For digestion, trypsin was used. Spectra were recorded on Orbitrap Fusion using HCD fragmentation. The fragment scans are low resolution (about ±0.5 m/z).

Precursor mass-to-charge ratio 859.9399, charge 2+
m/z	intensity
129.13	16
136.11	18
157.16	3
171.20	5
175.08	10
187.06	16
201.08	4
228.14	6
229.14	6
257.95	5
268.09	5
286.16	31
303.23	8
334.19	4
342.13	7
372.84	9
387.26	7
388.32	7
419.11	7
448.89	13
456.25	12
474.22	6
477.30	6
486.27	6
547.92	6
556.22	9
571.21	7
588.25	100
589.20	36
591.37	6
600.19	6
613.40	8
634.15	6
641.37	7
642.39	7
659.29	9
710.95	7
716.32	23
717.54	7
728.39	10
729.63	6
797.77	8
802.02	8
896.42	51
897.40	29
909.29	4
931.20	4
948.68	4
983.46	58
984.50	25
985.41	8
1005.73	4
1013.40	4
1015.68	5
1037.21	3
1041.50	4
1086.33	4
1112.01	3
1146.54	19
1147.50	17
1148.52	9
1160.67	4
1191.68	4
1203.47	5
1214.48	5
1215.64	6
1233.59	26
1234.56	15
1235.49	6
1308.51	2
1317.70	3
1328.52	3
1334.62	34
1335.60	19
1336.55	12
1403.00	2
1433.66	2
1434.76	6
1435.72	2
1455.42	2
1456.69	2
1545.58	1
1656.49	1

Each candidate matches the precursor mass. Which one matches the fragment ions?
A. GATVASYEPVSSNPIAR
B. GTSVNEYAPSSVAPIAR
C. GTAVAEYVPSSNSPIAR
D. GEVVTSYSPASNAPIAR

Answer: D, GEVVTSYSPASNAPIAR. For the b and y ions, the match counts are 3 for A, 5 for B, 2 for C and 15 for D.

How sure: confident
Fragment annotation:
ion	m/z
imm(Y)	136.11
y1-18	157.16
y1	175.08
b2	187.06
y2-18	228.14
y2-17	229.14
b3-18	268.09
b3	286.16
y3-17	342.13
y9(2+)	448.89
y4	456.25
b5	486.27
b6-17	556.22
y6	641.37
y13-18(2+) or y13-17(2+)	659.29
y7	728.39
y9	896.42
y9 M+1	897.40
y10	983.46
y10 M+1	984.50
y11	1146.54
y11 M+1	1147.50
y12-18	1215.64
y12	1233.59
y12 M+1	1234.56
y13-17	1317.70
y13	1334.62
y13 M+1	1335.60
y14	1433.66
b15-17	1456.69